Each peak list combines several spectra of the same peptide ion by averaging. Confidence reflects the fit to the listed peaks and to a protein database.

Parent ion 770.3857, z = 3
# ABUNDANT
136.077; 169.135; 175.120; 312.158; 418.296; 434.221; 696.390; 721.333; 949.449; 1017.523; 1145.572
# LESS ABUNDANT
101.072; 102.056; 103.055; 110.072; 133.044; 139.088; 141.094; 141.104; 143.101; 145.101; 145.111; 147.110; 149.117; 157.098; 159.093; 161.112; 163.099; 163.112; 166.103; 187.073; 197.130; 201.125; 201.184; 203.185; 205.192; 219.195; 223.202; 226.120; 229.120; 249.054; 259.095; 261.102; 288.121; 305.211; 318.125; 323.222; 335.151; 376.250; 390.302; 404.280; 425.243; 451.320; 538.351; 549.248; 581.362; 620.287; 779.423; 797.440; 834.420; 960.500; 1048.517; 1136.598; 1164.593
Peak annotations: imm(C(cam)) at 133.044, imm(Y) at 136.077, PV-CO internal at 169.135, y1 at 175.120, AD internal at 187.073, PV internal at 197.130, DL-CO internal at 201.125, DL internal at 229.120, TAD internal at 288.121, intact tag at 305.211, PVD internal at 312.158, y2-NH3 at 318.125, y2 at 335.151, a1 at 390.302, b1 at 418.296, PVDL internal at 425.243, y3 at 434.221, y4 at 549.248, b2 at 581.362, y5 at 620.287, b3 at 696.390, y6 at 721.333, b4-H2O at 779.423, b4 at 797.440, y7 at 834.420, y8 at 949.449, b5 at 960.500, b6 at 1017.523, y9 at 1048.517, a7 at 1136.598, y10 at 1145.572, b7 at 1164.593
Assignment: [+304.2054]-LYDTYGFPVDLTADVC[+57.0215]R [99%]
Mods: an iTRAQ 8-plex tag on the N-terminus and carbamidomethylation on C16; Explained intensity: 71%; Bond coverage: 16 of 16; Protein: Alanine--tRNA ligase (alaS, P00957); Location: 398-414; Species: Escherichia coli; Residues the ladder does not order: none

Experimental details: Taxonomy: Escherichia coli. MS/MS fragmentation: HCD.